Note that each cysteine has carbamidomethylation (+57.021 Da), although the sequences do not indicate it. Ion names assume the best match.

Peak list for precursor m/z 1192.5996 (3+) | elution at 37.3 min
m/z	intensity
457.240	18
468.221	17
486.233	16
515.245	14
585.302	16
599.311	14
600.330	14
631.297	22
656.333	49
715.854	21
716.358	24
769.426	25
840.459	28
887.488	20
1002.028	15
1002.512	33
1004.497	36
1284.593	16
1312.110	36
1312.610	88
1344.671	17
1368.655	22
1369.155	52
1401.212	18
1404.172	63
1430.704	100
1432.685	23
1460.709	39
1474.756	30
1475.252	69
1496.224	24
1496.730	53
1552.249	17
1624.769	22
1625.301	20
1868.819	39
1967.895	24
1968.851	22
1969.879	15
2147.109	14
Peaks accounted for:
887.49 y9
1002.51 y10
1430.70 y14
715.85 y14^2+
1002.03 y19^2+
1344.67 y25^2+
1401.21 y26^2+
1474.76 y27^2+
515.25 b5
716.36 y14^2+ iso1
1475.25 y27^2+ iso1
Best match: ITQDGIFLEQLEADPAKYLPETTDGELGGEVVK
Chance of being right: 0.90
Modifications: none; Calculated mass: 3574.7930 Da; Precursor mass error: -4.5 ppm; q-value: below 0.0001; From protein: Fumarate hydratase class I (fumB, Q1D7K8); Protein positions: 350-382; Species: Myxococcus xanthus; Residues whose order the peaks leave open: I1-G5, E9-D14, P15-L19, P20-T23, G25-K33
Looks chimeric with: AVSAGAQAIALGDADVVVVGGMESMSNAPYISHTMR, charge 3, m/z 1192.58; its peaks: b6 457.24, b7 585.30, y5 631.30, b8 656.33, b9 769.43, b10 840.46, y8 1004.50, y17 1868.82, y18 1967.90

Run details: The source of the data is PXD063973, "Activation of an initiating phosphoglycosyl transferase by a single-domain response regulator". The sample was prepared from Myxococcus xanthus DK 1622. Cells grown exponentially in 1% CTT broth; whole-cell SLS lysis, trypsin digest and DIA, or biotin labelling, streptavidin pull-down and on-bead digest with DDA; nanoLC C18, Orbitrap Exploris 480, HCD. Sample details: strain: DK1622 background; material: cells. Peptides were produced with trypsin as the protease. These are HCD spectra acquired on Orbitrap Exploris 480.